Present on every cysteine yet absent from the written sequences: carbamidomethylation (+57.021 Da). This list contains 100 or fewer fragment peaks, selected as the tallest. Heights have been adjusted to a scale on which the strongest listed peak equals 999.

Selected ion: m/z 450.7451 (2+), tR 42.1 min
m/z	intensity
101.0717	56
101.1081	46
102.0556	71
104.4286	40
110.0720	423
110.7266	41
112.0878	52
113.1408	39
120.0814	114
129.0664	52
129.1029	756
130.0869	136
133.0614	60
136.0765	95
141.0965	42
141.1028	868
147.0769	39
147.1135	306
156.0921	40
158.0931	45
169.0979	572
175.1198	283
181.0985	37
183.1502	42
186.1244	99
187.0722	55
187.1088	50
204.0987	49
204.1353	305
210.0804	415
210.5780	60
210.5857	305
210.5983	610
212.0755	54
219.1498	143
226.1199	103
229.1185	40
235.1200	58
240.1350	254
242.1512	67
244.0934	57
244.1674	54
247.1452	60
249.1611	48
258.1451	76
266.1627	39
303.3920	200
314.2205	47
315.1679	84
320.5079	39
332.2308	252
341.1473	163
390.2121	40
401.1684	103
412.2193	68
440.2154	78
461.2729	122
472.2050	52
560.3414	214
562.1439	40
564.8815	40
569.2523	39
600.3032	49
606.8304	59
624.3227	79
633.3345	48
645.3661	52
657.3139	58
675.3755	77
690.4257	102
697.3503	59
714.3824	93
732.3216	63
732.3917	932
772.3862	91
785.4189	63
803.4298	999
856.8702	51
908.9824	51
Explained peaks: 147.1135: y1, 204.1353: y2, 332.2308: y3, 461.2729: y4, 560.3414: y5, 675.3755: y6, 732.3917: y7, 803.4298: y8, 169.0979: b2, 226.1199: b3, 341.1473: b4, 440.2154: b5, 697.3503: b7, 129.1029: y1-H2O, 130.0869: y1-NH3, 186.1244: y2-H2O, 187.1088: y2-NH3, 314.2205: y3-H2O, 714.3824: y7-H2O, 785.4189: y8-H2O, 141.1028: a2, 412.2193: a5, 101.0717: int(AG-CO), 129.0664: int(AG), 229.1185: int(VE), 240.1350: int(EK-H2O), 244.0934: int(AGD), 258.1451: int(EK), 315.1679: int(EKG), 401.1684: int(GDVE), 101.1081: imm(K), 102.0556: imm(E)
Sequence: PAGDVEKGK, almost certain, 99%
Elemental formula: C38H65N11O14 | Precursor mass error: +4.9 ppm | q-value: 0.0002 | Organism: Drosophila melanogaster | Specificity: one end was not made by the enzyme | Residues the ladder does not order: none

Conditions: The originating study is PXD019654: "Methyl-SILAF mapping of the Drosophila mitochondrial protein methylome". Sample species: Drosophila melanogaster. The digest was prepared with trypsin. The data were collected using HCD fragmentation.